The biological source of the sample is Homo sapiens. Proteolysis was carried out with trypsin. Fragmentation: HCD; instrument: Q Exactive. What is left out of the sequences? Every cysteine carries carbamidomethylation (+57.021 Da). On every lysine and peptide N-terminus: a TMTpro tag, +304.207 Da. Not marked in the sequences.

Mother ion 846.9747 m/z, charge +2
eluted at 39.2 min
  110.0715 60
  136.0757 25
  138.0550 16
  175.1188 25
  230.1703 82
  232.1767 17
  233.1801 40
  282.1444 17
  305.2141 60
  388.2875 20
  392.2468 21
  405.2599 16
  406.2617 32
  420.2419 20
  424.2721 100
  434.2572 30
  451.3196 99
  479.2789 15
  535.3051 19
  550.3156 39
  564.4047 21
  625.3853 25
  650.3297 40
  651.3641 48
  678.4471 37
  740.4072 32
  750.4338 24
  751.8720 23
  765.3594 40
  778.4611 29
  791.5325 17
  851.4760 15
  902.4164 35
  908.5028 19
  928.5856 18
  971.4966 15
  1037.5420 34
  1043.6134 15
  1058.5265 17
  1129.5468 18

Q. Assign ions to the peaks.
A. {"110.0715": "imm H", "305.2141": "whole tag", "406.2617": "b1", "451.3196": "y1", "535.3051": "b2", "564.4047": "y2", "650.3297": "b3", "678.4471": "y3", "765.3594": "b4", "791.5325": "y4", "902.4164": "b5", "928.5856": "y5", "1043.6134": "y6", "1129.5468": "b7"}

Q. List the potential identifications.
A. TEN[Deamidated]DHINLK, probability 99%

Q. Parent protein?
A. Small ubiquitin-related modifier 3 (SUMO3, P55854), residues 12 to 20.